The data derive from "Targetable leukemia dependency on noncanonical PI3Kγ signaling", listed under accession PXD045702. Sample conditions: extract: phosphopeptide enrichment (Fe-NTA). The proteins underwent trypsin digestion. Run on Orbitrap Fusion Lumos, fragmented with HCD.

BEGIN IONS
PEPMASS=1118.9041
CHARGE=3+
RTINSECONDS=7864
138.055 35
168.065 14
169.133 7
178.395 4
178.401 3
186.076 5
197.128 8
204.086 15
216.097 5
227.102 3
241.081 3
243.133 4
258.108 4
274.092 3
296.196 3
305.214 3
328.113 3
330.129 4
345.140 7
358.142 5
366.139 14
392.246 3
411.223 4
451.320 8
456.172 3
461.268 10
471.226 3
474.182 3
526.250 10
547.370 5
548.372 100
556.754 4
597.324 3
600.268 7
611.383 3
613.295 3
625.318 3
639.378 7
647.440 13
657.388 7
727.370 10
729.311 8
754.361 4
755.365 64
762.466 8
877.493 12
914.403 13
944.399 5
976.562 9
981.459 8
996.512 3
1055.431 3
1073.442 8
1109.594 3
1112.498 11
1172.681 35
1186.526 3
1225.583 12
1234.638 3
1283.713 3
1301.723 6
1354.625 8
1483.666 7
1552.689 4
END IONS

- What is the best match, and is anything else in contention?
  1. (+304.21)-SS(+79.97)PVPEMLEESQELLEPVVDDVPK(+304.21), confident

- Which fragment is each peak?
  548.372 y(2)
755.365 b(4)
1172.681 y(8)
647.440 y(3)
877.493 y(5)
1225.583 b(8)
1112.498 b(7)
461.268 b(2)-H3PO4
526.250 int. PVVDD
727.370 a(4)
976.562 y(6)
451.320 y(1)
1354.625 b(9)
981.459 b(6)
762.466 y(4)
729.311 int. PEMLEE
197.128 int. PV
1483.666 b(10)
657.388 b(4)-H3PO4
345.140 int. ESQ
600.268 int. PEMLE
169.133 int. PV-CO
1301.723 y(9)
216.097 int. SQ
358.142 int. PEM
243.133 int. LE
258.108 int. QE
411.223 int. PVVD
330.129 int. VDD
1552.689 b(11)-H2O
392.246 b(1)
625.318 int. PVVDDV
296.196 int. PVV
227.102 int. PE
471.226 int. PEML
305.214 tag ion
474.182 int. EESQ
1283.713 y(9)-H2O

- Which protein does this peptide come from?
  DENN domain-containing protein 4C (DENND4C, Q5VZ89), residues 1125 to 1148.

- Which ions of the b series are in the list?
  b1, b4, b6, b7, b8, b9 and b10.

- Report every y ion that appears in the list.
  y1, y2, y3, y4, y5, y6, y8 and y9.

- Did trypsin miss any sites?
  No site was missed.